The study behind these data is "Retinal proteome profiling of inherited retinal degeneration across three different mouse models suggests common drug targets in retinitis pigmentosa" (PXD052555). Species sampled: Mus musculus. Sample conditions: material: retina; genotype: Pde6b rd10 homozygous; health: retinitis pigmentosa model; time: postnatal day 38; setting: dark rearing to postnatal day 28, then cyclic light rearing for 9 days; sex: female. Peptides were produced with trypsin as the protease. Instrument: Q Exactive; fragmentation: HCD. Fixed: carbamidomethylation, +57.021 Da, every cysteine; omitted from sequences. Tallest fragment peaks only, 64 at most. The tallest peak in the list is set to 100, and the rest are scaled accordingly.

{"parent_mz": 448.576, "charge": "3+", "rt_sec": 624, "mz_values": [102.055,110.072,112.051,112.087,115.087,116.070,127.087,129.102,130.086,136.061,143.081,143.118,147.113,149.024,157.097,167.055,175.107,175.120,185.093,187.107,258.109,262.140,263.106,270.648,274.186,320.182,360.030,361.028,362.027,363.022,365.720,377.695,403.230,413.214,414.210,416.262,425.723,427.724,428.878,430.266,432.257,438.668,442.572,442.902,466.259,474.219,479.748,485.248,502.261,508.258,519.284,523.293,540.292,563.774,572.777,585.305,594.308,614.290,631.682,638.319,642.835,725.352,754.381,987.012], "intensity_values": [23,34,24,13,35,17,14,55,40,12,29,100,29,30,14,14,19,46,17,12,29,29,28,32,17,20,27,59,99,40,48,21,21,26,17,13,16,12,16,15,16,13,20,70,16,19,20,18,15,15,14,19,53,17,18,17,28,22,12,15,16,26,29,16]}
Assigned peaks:
175.120  y1+ +R
416.262  y3+ +LQ
365.720  y6++ +GTR
594.308  y10++
414.210  b3+ +RQE
485.248  b4+ +A
614.290  b5+ +E
585.305  b10++
442.572  p-H2O+++
442.902  p-NH3+++
102.055  imm(E)
112.087  imm(R-NH3)
Peptide candidates:
#1 RQEAEGTRLQR, 0.99
Formula: C53H94N22O19
Bonds covered: 6 of 10
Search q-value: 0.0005
Protein match: Amphiphysin (Amph, Q7TQF7)
Organism: Mus musculus
Neutral mass: 1342.706 Da
Looks chimeric with: AADVHEVR, 2+, precursor 448.73. Ions: b2+ 143.081, b3+ 258.109, y2+ 274.186, y3+ 403.230, y4+ 540.292, y6+ 754.381